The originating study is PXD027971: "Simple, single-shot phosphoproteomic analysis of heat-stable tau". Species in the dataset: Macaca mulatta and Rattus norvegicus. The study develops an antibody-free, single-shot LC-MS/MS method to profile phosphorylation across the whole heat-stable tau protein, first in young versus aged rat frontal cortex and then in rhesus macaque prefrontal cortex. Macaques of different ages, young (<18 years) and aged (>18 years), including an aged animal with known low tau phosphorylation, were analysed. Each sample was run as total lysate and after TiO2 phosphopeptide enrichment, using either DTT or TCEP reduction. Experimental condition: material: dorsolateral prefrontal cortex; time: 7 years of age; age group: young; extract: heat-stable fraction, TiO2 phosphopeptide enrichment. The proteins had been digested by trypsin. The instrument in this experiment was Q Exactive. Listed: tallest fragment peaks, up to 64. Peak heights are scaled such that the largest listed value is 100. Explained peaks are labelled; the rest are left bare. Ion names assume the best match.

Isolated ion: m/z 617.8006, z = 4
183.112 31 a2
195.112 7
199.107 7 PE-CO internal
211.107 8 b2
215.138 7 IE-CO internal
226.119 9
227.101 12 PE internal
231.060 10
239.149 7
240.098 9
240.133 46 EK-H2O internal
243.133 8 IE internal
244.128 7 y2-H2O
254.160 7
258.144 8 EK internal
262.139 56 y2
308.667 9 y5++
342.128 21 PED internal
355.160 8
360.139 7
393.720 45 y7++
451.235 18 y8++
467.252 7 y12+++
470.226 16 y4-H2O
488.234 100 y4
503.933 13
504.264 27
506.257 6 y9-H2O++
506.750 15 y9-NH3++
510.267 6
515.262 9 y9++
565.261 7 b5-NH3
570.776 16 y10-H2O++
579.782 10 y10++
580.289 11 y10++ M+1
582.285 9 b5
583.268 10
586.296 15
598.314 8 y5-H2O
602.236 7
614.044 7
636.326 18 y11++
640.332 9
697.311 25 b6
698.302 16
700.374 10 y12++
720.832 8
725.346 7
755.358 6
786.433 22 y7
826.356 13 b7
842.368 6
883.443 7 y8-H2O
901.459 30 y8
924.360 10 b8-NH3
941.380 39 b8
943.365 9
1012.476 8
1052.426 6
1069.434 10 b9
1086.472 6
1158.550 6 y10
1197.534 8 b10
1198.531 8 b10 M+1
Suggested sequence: (-17.03)-QVEKNDEDQKIEQDGIKPEDK (99%)
Formula: C103H166N28O42; Theoretical neutral mass: 2467.1714 Da; Mass error: +0.7 ppm; Explained intensity: 75%; Bond coverage: 14 of 20; Protein match: Neuromodulin (GAP43, H9EVC8); Position in protein: 10-30; Observed mass: 2467.173 Da